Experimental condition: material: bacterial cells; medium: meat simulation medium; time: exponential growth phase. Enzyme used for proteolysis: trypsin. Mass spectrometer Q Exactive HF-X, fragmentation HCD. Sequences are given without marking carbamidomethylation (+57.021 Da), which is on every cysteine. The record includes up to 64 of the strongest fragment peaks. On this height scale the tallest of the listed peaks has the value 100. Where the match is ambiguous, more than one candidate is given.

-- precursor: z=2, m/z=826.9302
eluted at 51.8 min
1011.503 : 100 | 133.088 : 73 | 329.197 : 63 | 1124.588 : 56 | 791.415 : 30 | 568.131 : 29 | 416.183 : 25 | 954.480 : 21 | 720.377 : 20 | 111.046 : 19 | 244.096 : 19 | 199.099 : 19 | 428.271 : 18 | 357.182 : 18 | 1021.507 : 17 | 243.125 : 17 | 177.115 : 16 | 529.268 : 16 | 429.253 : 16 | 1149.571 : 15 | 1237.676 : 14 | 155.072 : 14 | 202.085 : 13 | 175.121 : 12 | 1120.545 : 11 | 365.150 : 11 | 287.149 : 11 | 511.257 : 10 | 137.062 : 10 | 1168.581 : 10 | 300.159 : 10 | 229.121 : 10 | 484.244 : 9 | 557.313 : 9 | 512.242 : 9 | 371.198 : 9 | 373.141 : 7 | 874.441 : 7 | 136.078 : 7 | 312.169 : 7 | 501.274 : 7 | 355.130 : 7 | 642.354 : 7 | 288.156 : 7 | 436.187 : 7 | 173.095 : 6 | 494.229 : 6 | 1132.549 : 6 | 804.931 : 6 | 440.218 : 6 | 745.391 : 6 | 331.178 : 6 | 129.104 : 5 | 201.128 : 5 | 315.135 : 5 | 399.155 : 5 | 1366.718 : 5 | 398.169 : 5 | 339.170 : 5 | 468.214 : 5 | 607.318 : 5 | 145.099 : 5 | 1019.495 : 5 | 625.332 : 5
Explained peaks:
m/z 175.121: y1
m/z 329.197: y3
m/z 428.271: y4
m/z 557.313: y5
m/z 720.377: y6
m/z 791.415: y7
m/z 954.480: y8
m/z 1011.503: y9
m/z 1124.588: y10
m/z 1237.676: y11
m/z 1366.718: y12
m/z 173.095: b2
m/z 416.183: b4
m/z 529.268: b5
m/z 642.354: b6
m/z 312.169: y3-17
m/z 398.169: b4-18
m/z 399.155: b4-17
m/z 511.257: b5-18
m/z 512.242: b5-17
m/z 625.332: b6-17
m/z 145.099: a2
m/z 501.274: a5
m/z 229.121: internal-EV
m/z 244.096: internal-NE
m/z 315.135: internal-ANE
m/z 339.170: internal-NEL-18
m/z 357.182: internal-NEL
m/z 136.078: Imm-Y
Potential peptides:
#1 TANELLGYAYEVPGR, probability 99%
Calculated monoisotopic mass: 1651.8206 Da
Mass error: +15.3 ppm
Matched intensity: 55%
Bond coverage: 12 of 14
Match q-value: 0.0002
Protein: Riboflavin biosynthesis protein (ribF, A0A2R7ZZV4)
Position in protein: 182-196
Protein's organism: Carnobacterium divergens
Precursor neutral mass: 1651.846 Da
Order not fixed by the main ion series: T1-A2, P13-G14
Looks chimeric with: SNYAVTGLYFYDNK, charge 2, m/z 827.90; its peaks: b2 202.085, b3 365.150, b4 436.187, y8 1019.495, y9 1120.545